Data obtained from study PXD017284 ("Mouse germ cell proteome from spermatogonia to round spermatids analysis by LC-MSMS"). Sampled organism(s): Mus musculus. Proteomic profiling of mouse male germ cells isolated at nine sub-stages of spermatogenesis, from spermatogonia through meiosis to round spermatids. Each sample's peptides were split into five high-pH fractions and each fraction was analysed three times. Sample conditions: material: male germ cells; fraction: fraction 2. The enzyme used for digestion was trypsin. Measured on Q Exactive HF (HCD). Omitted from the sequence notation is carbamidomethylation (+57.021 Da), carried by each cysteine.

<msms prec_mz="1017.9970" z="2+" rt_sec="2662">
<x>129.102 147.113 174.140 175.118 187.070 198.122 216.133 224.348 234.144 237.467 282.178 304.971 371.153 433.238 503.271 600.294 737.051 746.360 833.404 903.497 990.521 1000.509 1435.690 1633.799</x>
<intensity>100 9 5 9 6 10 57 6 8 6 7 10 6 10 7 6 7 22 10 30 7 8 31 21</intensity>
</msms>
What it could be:
#1 DASKPTPGTSLFSPSEGAASK [90%]
PTMs: none | Backbone bonds with an ion: 8 of 20 | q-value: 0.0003 | Residues the ladder does not order: D1-A2, S3-K4, P5-T6, P7-F12, P14-E16, G17-A19
Labelled peaks: 129.102 y1-H2O+, 147.113 y1+, 187.070 b2+, 216.133 y2-H2O+, 234.144 y2+, 371.153 internal-PSEG, 433.238 y5+, 600.294 b6+, 746.360 y8+, 833.404 y9+, 1435.690 y15+, 1633.799 y17+